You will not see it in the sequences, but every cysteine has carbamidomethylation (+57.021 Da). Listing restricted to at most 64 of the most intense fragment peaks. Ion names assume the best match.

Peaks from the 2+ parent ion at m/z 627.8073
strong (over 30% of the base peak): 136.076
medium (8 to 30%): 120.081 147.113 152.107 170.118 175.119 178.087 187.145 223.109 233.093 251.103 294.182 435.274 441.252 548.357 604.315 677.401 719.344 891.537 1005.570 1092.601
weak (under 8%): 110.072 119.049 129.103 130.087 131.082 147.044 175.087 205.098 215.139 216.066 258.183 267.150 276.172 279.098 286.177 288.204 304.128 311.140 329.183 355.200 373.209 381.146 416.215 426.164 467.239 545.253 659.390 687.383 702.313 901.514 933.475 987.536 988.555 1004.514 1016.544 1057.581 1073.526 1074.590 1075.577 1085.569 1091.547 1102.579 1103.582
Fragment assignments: y1 +K 147.113; y2 +F 294.182; y3 +F 441.252; y4 +Y 604.315; y5 +D 719.344; y6 +K(hib) 933.475; y6++ 467.239; y7 +A 1004.514; y8 +S 1091.547; b2 +YS 251.103; y1-H2O 129.103; y1-NH3 130.087; y2-H2O 276.172; y5-NH3 702.313; y8-H2O 1073.526; b2-H2O 233.093; b3-H2O 304.128; a2 223.109; internal-AK(hib)-CO 258.183; internal-DY 279.098; internal-AK(hib) 286.177; internal-YF 311.140; internal-SAK(hib)-H2O 355.200; internal-SAK(hib) 373.209; imm. F 120.081; imm. Y 136.076
Rank 1: YSAK(hib)DYFFK, 0.90
Modified residues: hydroxyisobutyrylation on K4
Monoisotopic mass: 1253.5968 Da
Intensity explained: 57%
Backbone bonds with an ion: 8 of 8
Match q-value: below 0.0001
Observed mass: 1253.600 Da

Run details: Origin (species): Mus musculus. Proteolytic enzyme: trypsin. Spectra were recorded on Q Exactive Plus using HCD fragmentation.